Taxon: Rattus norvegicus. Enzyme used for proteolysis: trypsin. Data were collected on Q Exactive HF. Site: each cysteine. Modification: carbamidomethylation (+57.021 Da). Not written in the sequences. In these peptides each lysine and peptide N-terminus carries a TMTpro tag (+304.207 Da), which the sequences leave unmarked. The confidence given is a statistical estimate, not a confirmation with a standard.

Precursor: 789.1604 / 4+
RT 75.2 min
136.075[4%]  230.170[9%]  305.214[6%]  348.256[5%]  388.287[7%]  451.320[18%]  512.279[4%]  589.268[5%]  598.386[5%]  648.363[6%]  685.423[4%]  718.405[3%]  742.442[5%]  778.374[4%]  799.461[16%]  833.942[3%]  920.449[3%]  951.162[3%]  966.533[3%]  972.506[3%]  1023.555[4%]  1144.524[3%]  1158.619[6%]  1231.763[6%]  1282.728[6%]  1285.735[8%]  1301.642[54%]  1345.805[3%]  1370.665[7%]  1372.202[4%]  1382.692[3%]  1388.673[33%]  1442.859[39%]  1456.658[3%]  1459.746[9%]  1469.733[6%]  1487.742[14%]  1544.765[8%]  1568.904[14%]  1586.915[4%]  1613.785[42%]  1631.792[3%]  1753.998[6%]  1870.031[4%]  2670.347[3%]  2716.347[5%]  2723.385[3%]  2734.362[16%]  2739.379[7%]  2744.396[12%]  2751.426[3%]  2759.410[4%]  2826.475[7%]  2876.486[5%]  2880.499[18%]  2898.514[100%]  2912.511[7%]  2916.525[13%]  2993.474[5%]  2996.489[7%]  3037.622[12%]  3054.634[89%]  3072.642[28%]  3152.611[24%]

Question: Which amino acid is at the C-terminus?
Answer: Residue: lysine (K).

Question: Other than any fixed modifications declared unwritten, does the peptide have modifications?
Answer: Yes. To be listed: phosphorylation on S13.

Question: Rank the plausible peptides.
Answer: RAETFGGYDSVGS[Phospho]PNKGGSFK (prob. 99%)

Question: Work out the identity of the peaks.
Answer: 1301.642 is b(9) | 1613.785 is b(13)-H3PO4 | 1442.859 is y(8) | 1388.673 is b(10) | 451.320 is y(1) | 799.461 is y(5) | 1487.742 is b(11) | 1568.904 is y(10)-H3PO4 | 1459.746 is a(11) | 1544.765 is b(12) | 1370.665 is b(10)-H2O | 305.214 is whole tag | 1231.763 is y(6) | 1469.733 is b(11)-H2O | 742.442 is y(4) | 598.386 is y(2) | 136.075 is imm Y | 1870.031 is y(13)-H3PO4 | 685.423 is y(3) | 1023.555 is b(7) | 512.279 is b(7)++ | 1345.805 is y(7) | 966.533 is b(6) | 833.942 is y(10)++

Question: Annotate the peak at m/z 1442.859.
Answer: The ion observed at m/z 1442.859 is y(8). It represents the last 8 residues (PNKGGSFK), charge 1+.

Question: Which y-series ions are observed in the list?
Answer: y1, y2, y3, y4, y5, y6, y7, y8 and y10.

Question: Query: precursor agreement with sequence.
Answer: Calc. m/z 789.1601, error +0.4 ppm.